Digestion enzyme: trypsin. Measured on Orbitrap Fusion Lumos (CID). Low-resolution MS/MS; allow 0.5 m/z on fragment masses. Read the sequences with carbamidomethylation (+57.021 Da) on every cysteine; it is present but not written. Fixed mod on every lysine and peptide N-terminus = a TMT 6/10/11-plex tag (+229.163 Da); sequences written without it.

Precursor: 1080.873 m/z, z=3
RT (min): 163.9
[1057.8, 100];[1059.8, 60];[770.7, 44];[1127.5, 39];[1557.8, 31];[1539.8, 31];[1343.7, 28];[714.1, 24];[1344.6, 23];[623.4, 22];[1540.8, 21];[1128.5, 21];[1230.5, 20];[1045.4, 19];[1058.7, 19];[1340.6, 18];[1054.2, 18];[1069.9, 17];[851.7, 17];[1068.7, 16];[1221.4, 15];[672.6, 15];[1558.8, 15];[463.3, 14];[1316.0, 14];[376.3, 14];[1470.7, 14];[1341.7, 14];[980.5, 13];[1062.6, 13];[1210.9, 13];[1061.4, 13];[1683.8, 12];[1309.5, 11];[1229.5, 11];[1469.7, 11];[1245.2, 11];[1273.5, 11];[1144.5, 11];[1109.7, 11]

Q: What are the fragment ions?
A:
m/z 376.3: y1 +K
m/z 463.3: y2 +S
m/z 623.4: y3 +C
m/z 980.5: y6 +EDI
m/z 1127.5: y7 +M[Oxidation]
m/z 1340.6: y9 +NV
m/z 1469.7: y10 +E
m/z 1683.8: y12 +DV
m/z 1470.7: y23++
m/z 1230.5: b9
m/z 1343.7: b10 +I
m/z 1557.8: b12 +TI
m/z 1057.8: b17++
m/z 1309.5: b21++
m/z 1062.6: y16-H2O++
m/z 1539.8: b12-H2O
m/z 770.7: b12-H2O++
m/z 1128.5: y7 isotope
m/z 1341.7: y9 isotope
m/z 1344.6: b10 isotope
m/z 1540.8: b12-H2O isotope
m/z 1558.8: b12 isotope

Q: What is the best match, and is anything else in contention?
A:
1. AAEQILEDMITIDVENVM[Oxidation]EDICSK, probability 99%